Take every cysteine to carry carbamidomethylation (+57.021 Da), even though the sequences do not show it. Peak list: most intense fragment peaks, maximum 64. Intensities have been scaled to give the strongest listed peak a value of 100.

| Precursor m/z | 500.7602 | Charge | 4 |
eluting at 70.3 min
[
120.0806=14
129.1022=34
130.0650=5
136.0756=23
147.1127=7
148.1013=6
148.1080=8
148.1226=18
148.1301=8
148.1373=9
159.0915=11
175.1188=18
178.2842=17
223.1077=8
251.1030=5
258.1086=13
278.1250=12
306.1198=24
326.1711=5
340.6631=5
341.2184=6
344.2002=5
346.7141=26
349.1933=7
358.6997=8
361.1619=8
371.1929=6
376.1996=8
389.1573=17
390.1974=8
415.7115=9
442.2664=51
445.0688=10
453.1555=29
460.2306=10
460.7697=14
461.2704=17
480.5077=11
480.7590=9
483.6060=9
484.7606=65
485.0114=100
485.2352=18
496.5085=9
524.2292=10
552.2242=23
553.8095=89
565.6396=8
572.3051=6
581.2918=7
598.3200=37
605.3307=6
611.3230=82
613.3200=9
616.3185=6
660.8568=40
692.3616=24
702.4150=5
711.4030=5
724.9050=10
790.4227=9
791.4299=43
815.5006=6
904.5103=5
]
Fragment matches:
175.1188 → y1 +R
346.7141 → y5²⁺
460.7697 → y7²⁺ +LD
553.8095 → y8²⁺ +W
611.3230 → y9²⁺ +D
660.8568 → y10²⁺ +V
724.9050 → y11²⁺ +K
483.6060 → y11³⁺
565.6396 → y13³⁺ +M(ox)V
306.1198 → b3 +(pyro)-QGH
453.1555 → b4 +M(ox)
552.2242 → b5 +V
340.6631 → b6²⁺ +K
390.1974 → b7²⁺ +V
790.4227 → y6-NH3
389.1573 → b4-CH4SO
616.3185 → b6-CH4SO
278.1250 → a3
524.2292 → a5
484.7606 → prec-CH4SO⁴⁺
496.5085 → prec-NH3⁴⁺
442.2664 → VKVD internal
120.0806 → immonium F
159.0915 → immonium W
485.0114 → prec-CH4SO⁴⁺+i
Ranked matches:
* (pyro)-QGHM(ox)VKVDWLDRLTFR	very high
Mods: cyclisation to pyroglutamate on the N-terminus and oxidation on M4
Elemental formula: C90H138N26O24S
Theoretical neutral mass: 1999.0098 Da
Precursor error: +0.9 ppm
Bonds covered: 9 of 15
Source protein: Phosphatidylinositol 3-kinase catalytic subunit type 3 (PIK3C3, Q8NEB9)
Species: Homo sapiens
Order taken from the database: Q1-H3, L10-D11, R12-F15

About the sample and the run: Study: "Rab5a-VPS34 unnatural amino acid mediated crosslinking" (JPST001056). Organism: Homo sapiens. The study maps where GTP-bound Rab5a binds the human VPS34 lipid kinase complex II, using a Rab5a mutant carrying the crosslinking unnatural amino acid BrCO6K at position 84. Purified VPS34 alone or complex II was incubated with Rab5a-GTP-BrCO6K. The crosslinked gel band near 126 kDa from each reaction was analysed by LC-MS/MS to identify crosslinked residues. Sample details: material: SDS-PAGE gel band of crosslinked product (~126 kDa); treatment: crosslinking with Rab5a(Q79L)-GTP carrying BrCO6K at position 84; crosslinking partner: VPS34 alone. Digestion was done with trypsin. Spectra were acquired on Orbitrap Fusion Lumos.